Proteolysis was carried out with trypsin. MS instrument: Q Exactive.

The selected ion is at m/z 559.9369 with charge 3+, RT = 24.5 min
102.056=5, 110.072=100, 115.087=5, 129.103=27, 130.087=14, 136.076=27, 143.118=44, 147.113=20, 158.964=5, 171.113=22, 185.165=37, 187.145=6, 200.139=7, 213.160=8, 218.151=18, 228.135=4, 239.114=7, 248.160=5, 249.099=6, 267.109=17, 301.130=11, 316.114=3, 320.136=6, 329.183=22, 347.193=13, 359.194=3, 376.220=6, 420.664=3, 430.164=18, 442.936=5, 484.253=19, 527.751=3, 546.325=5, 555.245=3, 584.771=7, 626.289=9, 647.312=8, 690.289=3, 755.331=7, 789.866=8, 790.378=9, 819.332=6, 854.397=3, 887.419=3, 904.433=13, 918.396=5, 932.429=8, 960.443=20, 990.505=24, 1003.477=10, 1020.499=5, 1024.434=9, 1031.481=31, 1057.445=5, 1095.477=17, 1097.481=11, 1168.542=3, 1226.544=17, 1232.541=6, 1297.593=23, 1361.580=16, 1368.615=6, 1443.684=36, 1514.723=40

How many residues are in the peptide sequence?
14 residues.

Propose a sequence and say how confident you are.
VAAM(+15.99)REDELYHEAK
Reliability: near certain, 99%

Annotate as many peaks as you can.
[(147.113, "y1+"), (218.151, "y2+"), (347.193, "y3+"), (484.253, "y4+"), (647.312, "y5+"), (789.866, "y13++"), (171.113, "b2+"), (918.396, "b8+"), (1031.481, "b9+"), (129.103, "y1-H2O+"), (130.087, "y1-NH3+"), (200.139, "y2-H2O+"), (329.183, "y3-H2O+"), (1443.684, "y12-CH4SO+"), (1514.723, "y13-CH4SO+"), (854.397, "b8-CH4SO+"), (143.118, "a2+"), (239.114, "HE-CO internal"), (249.099, "HE-H2O internal"), (267.109, "HE internal"), (301.130, "YH internal"), (102.056, "E immonium"), (110.072, "H immonium"), (136.076, "Y immonium")]

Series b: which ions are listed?
b2, b8 and b9.

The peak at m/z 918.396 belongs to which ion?
The peak at m/z 918.396 is the ion b8+, which here means the first 8 residues (VAAMREDE), charge 1+.

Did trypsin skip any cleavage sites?
1: after R5.

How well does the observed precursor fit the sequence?
The deviation from the calculated m/z of 559.9349 is +3.6 ppm.